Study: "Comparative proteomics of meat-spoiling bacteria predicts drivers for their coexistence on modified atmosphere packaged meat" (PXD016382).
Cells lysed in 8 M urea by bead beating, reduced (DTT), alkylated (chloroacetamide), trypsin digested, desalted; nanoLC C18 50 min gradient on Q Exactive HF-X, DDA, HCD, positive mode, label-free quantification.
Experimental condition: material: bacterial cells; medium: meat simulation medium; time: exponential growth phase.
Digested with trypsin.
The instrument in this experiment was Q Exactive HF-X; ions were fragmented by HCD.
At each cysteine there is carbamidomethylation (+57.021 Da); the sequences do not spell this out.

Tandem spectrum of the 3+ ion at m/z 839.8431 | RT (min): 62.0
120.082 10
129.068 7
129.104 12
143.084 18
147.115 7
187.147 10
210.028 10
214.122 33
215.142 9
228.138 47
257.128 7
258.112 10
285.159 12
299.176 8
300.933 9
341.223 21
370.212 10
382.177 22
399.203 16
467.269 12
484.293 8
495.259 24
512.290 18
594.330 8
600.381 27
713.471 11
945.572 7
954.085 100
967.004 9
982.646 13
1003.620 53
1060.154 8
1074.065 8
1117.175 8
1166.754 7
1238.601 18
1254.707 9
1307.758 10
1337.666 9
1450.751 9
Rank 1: AAAANIVPNTTGAAKAIGLVLPSLVGK (confidence 90%)
Mods: none
Calculated monoisotopic mass: 2516.4690 Da
Precursor error: +15.3 ppm
Explained intensity: 75%
Cleavages seen: 11 of 26
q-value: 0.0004
Measured neutral mass: 2516.507 Da
Residues the ladder does not order: P8-K15, A16-I17, G18-V20, P22-G26
Ions assigned: 147.115 (y1), 600.381 (y6), 713.471 (y7), 982.646 (y10), 1166.754 (y12), 954.085 (y20²⁺), 1003.620 (y21²⁺), 1060.154 (y22²⁺), 1117.175 (y23²⁺), 143.084 (b2), 214.122 (b3), 285.159 (b4), 399.203 (b5), 512.290 (b6), 129.104 (y1-H2O), 945.572 (y20-NH3²⁺), 382.177 (b5-NH3), 495.259 (b6-NH3), 594.330 (b7-NH3), 484.293 (a6), 129.068 (GA internal), 228.138 (NI internal), 257.128 (AAN internal), 299.176 (ANI internal), 370.212 (AANI internal)